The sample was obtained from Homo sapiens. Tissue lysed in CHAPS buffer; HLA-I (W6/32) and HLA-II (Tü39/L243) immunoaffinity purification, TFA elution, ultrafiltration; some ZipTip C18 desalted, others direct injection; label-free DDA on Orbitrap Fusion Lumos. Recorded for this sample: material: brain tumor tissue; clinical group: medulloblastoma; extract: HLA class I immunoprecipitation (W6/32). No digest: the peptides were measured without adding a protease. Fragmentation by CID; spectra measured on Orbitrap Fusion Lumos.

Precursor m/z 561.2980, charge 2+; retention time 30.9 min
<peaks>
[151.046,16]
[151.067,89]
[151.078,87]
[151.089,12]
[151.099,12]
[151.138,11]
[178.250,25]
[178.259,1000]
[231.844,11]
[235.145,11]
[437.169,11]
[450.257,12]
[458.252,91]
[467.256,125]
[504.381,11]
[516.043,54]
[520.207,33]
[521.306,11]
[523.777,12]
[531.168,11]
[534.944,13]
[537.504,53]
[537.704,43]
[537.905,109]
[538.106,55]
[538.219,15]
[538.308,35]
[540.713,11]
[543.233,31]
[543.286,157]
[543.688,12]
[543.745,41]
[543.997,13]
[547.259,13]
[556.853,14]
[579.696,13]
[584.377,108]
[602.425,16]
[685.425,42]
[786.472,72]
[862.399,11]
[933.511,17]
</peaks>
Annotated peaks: 584.377 -> y5 | 685.425 -> y6 | 786.472 -> y7 | 933.511 -> y8 | 467.256 -> y8^2 | 437.169 -> b4 | 538.219 -> b5 | 862.399 -> b8 | 458.252 -> y8-H2O^2 | 520.207 -> b5-H2O
First choice: STM[Oxidation]TTPQVLK
Assignment confidence: near certain
Mods: oxidation on M3
Chemical formula: C47H84N12O17S
Monoisotopic mass: 1120.5798 Da
Precursor mass error: +1.5 ppm
Cleavages seen: 5 of 9
Protein: Ras association domain-containing protein 2 (RASSF2, P50749)
Location: 197-206
Taxon: Homo sapiens